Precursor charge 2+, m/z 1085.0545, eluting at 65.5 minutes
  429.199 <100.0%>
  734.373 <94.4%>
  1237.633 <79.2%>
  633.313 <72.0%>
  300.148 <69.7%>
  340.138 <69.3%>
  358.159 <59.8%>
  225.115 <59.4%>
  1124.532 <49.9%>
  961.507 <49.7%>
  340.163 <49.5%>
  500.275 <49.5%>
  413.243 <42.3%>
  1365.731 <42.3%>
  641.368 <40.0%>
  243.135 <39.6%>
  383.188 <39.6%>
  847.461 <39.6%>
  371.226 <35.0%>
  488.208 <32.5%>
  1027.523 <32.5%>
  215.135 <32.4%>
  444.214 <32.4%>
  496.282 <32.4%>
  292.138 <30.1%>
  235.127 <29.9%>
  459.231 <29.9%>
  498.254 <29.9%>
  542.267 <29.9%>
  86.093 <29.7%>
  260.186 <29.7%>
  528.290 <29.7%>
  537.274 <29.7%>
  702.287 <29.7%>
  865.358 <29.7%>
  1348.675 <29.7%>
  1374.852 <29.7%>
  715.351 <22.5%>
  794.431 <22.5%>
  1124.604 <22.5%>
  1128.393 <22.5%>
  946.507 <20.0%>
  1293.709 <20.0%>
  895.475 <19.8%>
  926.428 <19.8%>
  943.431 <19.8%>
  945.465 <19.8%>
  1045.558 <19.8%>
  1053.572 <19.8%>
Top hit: EIDALVYQLYNLTDEEIK
Assignment confidence: 50%
Next best: EIDALVYQIYNLTDEEIK 50%
Mass alone cannot separate the I and L versions.
Fragment assignments for the leading candidate: 215.135 a2, 225.115 b2-H2O, 243.135 b2, 340.138 b3-H2O, 358.159 b3, 371.226 y3-H2O, 413.243 internal-IDAL, 429.199 b4, 444.214 internal-NLTD, 500.275 y4-H2O, 542.267 b5, 633.313 y5, 641.368 b6, 734.373 y6, 847.461 y7, 961.507 y8, 1027.523 b9-H2O, 1045.558 b9, 1124.532 y9, 1237.633 y10, 1348.675 y11-NH3, 1365.731 y11

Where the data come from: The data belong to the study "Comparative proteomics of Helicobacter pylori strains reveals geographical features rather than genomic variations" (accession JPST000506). The sample: organism: Helicobacter pylori. Protease for the digest: trypsin.